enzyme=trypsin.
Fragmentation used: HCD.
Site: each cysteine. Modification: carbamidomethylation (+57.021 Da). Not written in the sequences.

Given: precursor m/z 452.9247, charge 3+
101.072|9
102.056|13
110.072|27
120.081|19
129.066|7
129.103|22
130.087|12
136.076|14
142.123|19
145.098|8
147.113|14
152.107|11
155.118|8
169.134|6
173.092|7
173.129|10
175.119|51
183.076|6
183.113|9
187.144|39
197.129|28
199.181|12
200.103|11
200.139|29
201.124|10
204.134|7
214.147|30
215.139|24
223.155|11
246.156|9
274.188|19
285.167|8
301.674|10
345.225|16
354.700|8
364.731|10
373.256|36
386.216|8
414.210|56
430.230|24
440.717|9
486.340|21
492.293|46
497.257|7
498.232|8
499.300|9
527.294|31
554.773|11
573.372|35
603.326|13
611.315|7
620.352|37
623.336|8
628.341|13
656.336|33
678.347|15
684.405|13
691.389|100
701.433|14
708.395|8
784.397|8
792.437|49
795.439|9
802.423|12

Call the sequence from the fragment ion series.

The 3+ precursor at m/z 452.9247 corresponds to a neutral mass of 1355.752 Da.

Stepping through the y ions from the C-terminus, beginning from water plus a proton (19.018):
y1 175.119: +156.101 = R
y2 274.188: +99.069 = V
y3 373.256: +99.068 = V
y4 486.340: +113.084 = L/I
y5 573.372: +87.032 = S
y6 701.433: +128.061 = Q
Step from the last y ion to MH+: 655.33 = a stretch that the mass alone does not identify

b series, N-terminal end first, starting from the mass of a proton (1.007):
b2 285.167: +284.160 = a mass that would fit Q + R
b3 414.210: +129.043 = E
b4 527.294: +113.084 = L/I
b5 656.336: +129.042 = E
b6 784.397: +128.061 = Q

Putting the steps together: (284.160 Da)ELEQSLVVR. This is not a full sequence. L stands for leucine or isoleucine, which have the same mass.

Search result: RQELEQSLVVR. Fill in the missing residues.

284.160 = RQ (calculated 284.160)
The peptide's calculated mass is 1355.752 Da.

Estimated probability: 0.99
Fragment matches: 175.119 y_1, 274.188 y_2, 373.256 y_3, 486.340 y_4, 573.372 y_5, 701.433 y_6, 285.167 b_2, 414.210 b_3, 527.294 b_4, 656.336 b_5, 784.397 b_6, 684.405 y_6-NH3, 386.216 a_3, 499.300 a_4, 628.341 a_5, 101.072 Imm-Q, 102.056 Imm-E